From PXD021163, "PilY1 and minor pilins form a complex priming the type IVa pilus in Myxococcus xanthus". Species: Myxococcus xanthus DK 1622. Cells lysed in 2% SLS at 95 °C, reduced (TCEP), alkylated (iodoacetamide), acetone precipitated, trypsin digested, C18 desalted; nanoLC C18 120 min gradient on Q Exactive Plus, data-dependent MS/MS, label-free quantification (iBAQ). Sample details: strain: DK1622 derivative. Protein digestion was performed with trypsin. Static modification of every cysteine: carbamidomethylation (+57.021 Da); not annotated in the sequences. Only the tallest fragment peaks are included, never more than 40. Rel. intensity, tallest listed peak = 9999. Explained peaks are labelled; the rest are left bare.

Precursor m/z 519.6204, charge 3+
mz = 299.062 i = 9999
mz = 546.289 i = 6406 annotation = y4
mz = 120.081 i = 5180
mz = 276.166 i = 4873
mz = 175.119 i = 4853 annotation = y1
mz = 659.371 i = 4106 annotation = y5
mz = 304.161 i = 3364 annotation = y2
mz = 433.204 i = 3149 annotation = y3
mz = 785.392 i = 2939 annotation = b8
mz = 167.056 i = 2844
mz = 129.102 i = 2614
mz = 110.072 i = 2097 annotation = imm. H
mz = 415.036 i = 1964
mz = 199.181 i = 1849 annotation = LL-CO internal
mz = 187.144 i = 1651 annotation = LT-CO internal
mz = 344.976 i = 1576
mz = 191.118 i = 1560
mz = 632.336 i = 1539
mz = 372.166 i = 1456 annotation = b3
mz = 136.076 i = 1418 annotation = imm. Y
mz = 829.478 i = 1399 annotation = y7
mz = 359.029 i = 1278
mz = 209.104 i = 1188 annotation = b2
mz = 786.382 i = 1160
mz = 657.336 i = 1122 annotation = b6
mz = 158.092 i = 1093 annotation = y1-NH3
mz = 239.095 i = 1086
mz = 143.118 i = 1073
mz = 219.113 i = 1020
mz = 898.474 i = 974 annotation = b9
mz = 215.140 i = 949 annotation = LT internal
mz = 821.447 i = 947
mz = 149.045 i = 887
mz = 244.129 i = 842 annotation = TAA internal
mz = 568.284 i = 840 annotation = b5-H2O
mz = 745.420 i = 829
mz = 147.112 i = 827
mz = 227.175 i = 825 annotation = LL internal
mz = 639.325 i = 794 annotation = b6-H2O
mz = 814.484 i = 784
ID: AHYLTAAGLLLEER
Estimated confidence: 0.99
Mods: none
Calculated mass: 1555.8358 Da
Cleavages seen: 10 of 13
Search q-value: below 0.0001
From protein: Tetratricopeptide repeat protein (MXAN_3438, Q1D6T8)
Organism: Myxococcus xanthus
Measured neutral mass: 1555.839 Da
Order not shown by the fragments: A1-H2, L4-A6